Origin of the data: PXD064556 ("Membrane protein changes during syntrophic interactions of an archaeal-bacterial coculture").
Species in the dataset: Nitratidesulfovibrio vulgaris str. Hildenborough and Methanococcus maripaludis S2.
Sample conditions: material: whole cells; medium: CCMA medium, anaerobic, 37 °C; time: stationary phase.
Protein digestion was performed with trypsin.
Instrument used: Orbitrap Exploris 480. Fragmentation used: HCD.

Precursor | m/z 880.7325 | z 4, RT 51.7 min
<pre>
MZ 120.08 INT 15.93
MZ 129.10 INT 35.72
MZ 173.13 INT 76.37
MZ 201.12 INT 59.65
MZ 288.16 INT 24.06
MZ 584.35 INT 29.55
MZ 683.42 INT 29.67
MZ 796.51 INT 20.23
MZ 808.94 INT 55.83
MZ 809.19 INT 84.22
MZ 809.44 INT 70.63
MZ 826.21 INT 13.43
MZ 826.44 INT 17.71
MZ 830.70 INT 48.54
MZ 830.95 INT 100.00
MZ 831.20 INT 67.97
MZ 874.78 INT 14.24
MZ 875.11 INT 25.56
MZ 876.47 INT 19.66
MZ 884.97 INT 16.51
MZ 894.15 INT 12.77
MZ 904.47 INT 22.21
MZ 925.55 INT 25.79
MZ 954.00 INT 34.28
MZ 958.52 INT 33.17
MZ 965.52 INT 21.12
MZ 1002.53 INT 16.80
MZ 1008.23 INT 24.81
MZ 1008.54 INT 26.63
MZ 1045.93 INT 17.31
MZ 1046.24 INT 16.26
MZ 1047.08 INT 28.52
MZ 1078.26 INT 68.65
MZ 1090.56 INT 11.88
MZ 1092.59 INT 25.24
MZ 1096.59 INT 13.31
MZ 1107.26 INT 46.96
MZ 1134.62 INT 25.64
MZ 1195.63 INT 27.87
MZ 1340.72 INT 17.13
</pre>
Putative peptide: SLSPLQTIHEGLEAKFGELESAEKELVAQLPR
Probability correct: 90%
Mods: none; Formula: C156H255N41O51; Calculated mass: 3518.8621 Da; Explained intensity: 71%; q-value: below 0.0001; Source protein: Mechanosensitive ion channel family protein (DVU_1544, Q72BU0); Species: Nitratidesulfovibrio vulgaris
Fragment annotation:
<pre>
MZ 120.08 INT 15.93 <imm. F>
MZ 129.10 INT 35.72 <?>
MZ 173.13 INT 76.37 <a2+>
MZ 201.12 INT 59.65 <b2+>
MZ 288.16 INT 24.06 <b3+>
MZ 584.35 INT 29.55 <y5+>
MZ 683.42 INT 29.67 <y6+>
MZ 796.51 INT 20.23 <y7+>
MZ 808.94 INT 55.83 <y29++++>
MZ 809.19 INT 84.22 <y29++++ M+1>
MZ 809.44 INT 70.63 <y29++++ M+2>
MZ 826.21 INT 13.43 <?>
MZ 826.44 INT 17.71 <?>
MZ 830.70 INT 48.54 <y30++++>
MZ 830.95 INT 100.00 <y30++++ M+1>
MZ 831.20 INT 67.97 <y30++++ M+2>
MZ 874.78 INT 14.24 <?>
MZ 875.11 INT 25.56 <?>
MZ 876.47 INT 19.66 <b16++>
MZ 884.97 INT 16.51 <y16++>
MZ 894.15 INT 12.77 <y24+++>
MZ 904.47 INT 22.21 <?>
MZ 925.55 INT 25.79 <y8+>
MZ 954.00 INT 34.28 <?>
MZ 958.52 INT 33.17 <y17++>
MZ 965.52 INT 21.12 <y26+++>
MZ 1002.53 INT 16.80 <?>
MZ 1008.23 INT 24.81 <?>
MZ 1008.54 INT 26.63 <?>
MZ 1045.93 INT 17.31 <?>
MZ 1046.24 INT 16.26 <?>
MZ 1047.08 INT 28.52 <?>
MZ 1078.26 INT 68.65 <y29+++>
MZ 1090.56 INT 11.88 <b20++>
MZ 1092.59 INT 25.24 <?>
MZ 1096.59 INT 13.31 <?>
MZ 1107.26 INT 46.96 <y30+++>
MZ 1134.62 INT 25.64 <?>
MZ 1195.63 INT 27.87 <?>
MZ 1340.72 INT 17.13 <y24++>
</pre>